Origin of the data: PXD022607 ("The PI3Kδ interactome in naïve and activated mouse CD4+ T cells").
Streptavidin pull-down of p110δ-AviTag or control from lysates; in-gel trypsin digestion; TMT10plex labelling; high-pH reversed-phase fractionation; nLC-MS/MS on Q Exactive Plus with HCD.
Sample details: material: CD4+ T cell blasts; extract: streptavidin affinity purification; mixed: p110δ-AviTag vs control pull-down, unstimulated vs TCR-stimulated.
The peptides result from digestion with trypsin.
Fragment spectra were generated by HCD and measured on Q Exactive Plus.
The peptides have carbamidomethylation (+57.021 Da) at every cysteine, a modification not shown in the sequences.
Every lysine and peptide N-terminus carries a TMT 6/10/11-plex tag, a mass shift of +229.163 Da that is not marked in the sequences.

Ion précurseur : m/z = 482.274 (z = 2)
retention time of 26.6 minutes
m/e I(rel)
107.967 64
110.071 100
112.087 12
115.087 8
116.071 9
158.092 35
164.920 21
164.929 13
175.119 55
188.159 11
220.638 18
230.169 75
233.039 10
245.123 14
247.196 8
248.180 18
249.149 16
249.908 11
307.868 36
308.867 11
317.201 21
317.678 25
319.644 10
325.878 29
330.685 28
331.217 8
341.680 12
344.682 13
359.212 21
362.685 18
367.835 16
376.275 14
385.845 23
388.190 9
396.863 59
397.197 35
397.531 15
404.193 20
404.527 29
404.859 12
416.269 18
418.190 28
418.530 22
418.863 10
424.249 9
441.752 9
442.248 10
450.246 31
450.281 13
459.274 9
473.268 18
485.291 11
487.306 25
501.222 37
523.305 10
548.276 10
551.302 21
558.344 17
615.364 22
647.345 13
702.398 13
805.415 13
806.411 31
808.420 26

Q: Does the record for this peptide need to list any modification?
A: No reportable modification.

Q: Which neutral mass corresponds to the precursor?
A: From (m/z − 1.00728) × 2 we get 962.533 Da.

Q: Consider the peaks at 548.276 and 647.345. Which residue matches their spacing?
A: The spacing of 99.069 matches valine (V), whose residue mass is 99.068.

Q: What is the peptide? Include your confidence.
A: SVAAGSSR (near certain, 99%)

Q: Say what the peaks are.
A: 112.087 = Imm-R-NH3, 158.092 = y_1-NH3, 175.119 = y_1, 230.169 = intact tag, 245.123 = y_2-NH3, 317.201 = b_1, 388.190 = y_4-H2O, 416.269 = b_2, 473.268 = parent-H2O(2+), 487.306 = b_3, 548.276 = y_6, 558.344 = b_4, 615.364 = b_5, 647.345 = y_7, 702.398 = b_6